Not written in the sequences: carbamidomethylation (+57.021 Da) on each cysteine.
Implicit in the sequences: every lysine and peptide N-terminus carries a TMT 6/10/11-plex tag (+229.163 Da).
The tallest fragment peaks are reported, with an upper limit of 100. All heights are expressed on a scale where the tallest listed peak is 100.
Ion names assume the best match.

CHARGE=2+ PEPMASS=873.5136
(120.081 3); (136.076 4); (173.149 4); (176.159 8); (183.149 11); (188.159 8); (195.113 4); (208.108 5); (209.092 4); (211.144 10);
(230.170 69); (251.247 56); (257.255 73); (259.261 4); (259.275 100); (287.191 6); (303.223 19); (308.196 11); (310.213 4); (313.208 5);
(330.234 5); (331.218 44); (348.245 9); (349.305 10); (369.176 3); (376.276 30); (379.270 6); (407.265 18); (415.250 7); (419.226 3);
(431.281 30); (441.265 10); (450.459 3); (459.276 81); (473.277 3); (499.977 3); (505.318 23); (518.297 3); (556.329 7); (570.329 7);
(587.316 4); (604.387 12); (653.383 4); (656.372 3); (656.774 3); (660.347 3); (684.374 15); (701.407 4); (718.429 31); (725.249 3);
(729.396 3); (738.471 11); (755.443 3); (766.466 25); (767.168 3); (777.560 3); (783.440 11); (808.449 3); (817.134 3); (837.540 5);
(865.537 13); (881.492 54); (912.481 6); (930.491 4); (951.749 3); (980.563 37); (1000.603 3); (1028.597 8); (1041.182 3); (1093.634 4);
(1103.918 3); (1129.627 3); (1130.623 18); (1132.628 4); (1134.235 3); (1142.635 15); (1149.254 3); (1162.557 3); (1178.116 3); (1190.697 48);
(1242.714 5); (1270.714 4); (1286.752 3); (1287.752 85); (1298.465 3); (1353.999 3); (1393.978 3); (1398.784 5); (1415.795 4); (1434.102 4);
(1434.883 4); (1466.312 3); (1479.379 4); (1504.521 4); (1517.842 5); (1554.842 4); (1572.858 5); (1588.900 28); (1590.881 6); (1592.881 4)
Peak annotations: 136.076 imm Y | 183.149 int(PI-CO) | 195.113 int(PP) | 211.144 int(PI) | 230.170 cleaved tag | 303.223 a1 | 308.196 int(PPI) | 310.213 int(PIV) | 331.218 b1 | 376.276 y1 | 407.265 int(PPIV) | 431.281 a2 | 441.265 b2-H2O | 459.276 b2 | 473.277 int(PIVY) | 505.318 y2 | 556.329 b3 | 570.329 int(PPIVY) | 587.316 int(PIVYN) | 604.387 y3 | 653.383 b4 | 684.374 int(PPIVYN) | 701.407 y4-NH3 | 718.429 y4 | 738.471 a5 | 766.466 b5 | 837.540 a6 | 865.537 b6 | 881.492 y5 | 980.563 y6 | 1000.603 a7 | 1028.597 b7 | 1142.635 b8 | 1190.697 y8 | 1270.714 y9-NH3 | 1287.752 y9 | 1398.784 y10-NH3
Best hit: TQPPIVYNVEK (99%)
Elemental formula: C75[13C]8H134N16[15N]2O22; Precursor mass error: -0.2 ppm; Share of listed intensity explained: 60%; Cleavages seen: 10 of 10; Protein: CD80-like immunoglobulin C2-set domain-containing protein (MGAL_10B046992, A0A8B6GVE1); Residues: 206-216; Protein's organism: Mytilus galloprovincialis; Measured neutral mass: 1745.013 Da

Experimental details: The sample originates from Mytilus galloprovincialis. Sample details: run type: fraction series; material: gills; mixed conditions: control, solvent control (acetone) and TDCPP 10 µg/L at 7 and 28 days; extract: high pH reversed-phase peptide fraction; fraction: fraction 5. Enzyme used for proteolysis: trypsin. Acquisition was done on LTQ Orbitrap Elite.